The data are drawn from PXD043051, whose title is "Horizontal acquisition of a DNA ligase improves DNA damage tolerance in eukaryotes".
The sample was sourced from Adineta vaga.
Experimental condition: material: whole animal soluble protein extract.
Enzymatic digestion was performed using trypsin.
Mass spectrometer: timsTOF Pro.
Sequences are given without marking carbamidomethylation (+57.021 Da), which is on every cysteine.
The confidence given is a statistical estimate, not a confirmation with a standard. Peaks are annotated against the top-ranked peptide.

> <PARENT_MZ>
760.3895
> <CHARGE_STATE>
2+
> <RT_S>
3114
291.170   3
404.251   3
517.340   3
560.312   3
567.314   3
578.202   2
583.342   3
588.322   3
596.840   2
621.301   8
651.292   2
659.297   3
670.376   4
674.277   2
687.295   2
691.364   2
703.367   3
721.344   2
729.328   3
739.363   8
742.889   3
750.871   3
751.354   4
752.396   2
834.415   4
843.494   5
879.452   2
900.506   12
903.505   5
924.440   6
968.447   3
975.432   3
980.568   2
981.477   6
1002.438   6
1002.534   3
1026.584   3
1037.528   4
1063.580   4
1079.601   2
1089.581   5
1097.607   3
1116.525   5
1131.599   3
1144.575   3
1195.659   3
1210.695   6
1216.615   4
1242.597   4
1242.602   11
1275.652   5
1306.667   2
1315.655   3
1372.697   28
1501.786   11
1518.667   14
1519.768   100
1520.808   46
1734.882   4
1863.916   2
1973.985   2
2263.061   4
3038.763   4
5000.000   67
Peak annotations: {"y3": 291.170, "y4": 404.251, "y5": 517.340, "b6": 674.277, "y10": 1089.581, "b10": 1116.525, "y12": 1275.652, "y13": 1372.697, "p": 1519.768}
Proposed peptide: FPADQDETVLISGK
P(correct): 90%
Modifications: none; Error: +5.2 ppm; Explained intensity: 32%; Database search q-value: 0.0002; Neutral mass: 1518.764 Da; Residues whose order the peaks leave open: A3-D4, Q5-D6, E7-V9, S12-K14